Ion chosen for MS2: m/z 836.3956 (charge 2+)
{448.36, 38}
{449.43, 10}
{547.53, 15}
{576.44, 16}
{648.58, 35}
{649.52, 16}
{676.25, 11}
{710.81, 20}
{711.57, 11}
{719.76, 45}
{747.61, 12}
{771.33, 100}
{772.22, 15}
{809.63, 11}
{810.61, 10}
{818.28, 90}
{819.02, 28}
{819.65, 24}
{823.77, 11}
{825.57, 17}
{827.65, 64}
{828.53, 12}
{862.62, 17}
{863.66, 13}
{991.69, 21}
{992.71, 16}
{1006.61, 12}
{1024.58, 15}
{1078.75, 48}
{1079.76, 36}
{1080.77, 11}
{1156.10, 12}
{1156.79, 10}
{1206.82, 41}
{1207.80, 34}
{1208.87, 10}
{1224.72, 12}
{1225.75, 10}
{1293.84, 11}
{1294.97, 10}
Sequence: SFSGSGASEDVTVSSVR
Match confidence: very high, 99%
Formula: C68H110N20O29
Theoretical neutral mass: 1670.7748 Da
Precursor error: +1.1 ppm
Explained intensity: 56%
Precursor neutral mass: 1670.777 Da
Residues the ladder does not order: S1-F2, G6-A7, S14-R17
Peaks accounted for:
{448.36, 38} (y4 or b5-H2O)
{449.43, 10} (?)
{547.53, 15} (y5)
{576.44, 16} (b7-H2O)
{648.58, 35} (y6)
{649.52, 16} (y6 13C)
{676.25, 11} (y14²⁺)
{710.81, 20} (?)
{711.57, 11} (?)
{719.76, 45} (y15²⁺)
{747.61, 12} (y7)
{771.33, 100} (?)
{772.22, 15} (?)
{809.63, 11} (?)
{810.61, 10} (?)
{818.28, 90} (?)
{819.02, 28} (?)
{819.65, 24} (?)
{823.77, 11} (?)
{825.57, 17} (?)
{827.65, 64} (precursor-H2O²⁺)
{828.53, 12} (?)
{862.62, 17} (y8)
{863.66, 13} (?)
{991.69, 21} (y9)
{992.71, 16} (y9 13C)
{1006.61, 12} (b11-H2O)
{1024.58, 15} (b11)
{1078.75, 48} (y10)
{1079.76, 36} (y10 13C)
{1080.77, 11} (?)
{1156.10, 12} (?)
{1156.79, 10} (?)
{1206.82, 41} (y12)
{1207.80, 34} (y12 13C)
{1208.87, 10} (?)
{1224.72, 12} (b13)
{1225.75, 10} (b13 13C)
{1293.84, 11} (y13)
{1294.97, 10} (y13 13C)

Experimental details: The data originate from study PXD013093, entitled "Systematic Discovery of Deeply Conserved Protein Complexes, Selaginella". The sample was sourced from Selaginella moellendorffii. Sample details: run type: fraction series; material: green tissue; extract: native protein extract, size exclusion chromatography; fraction: SEC fraction 26. Peptides were generated by digestion with trypsin. Instrument of acquisition: Orbitrap Fusion Lumos. MS2 resolution: low (0.5 m/z tolerance).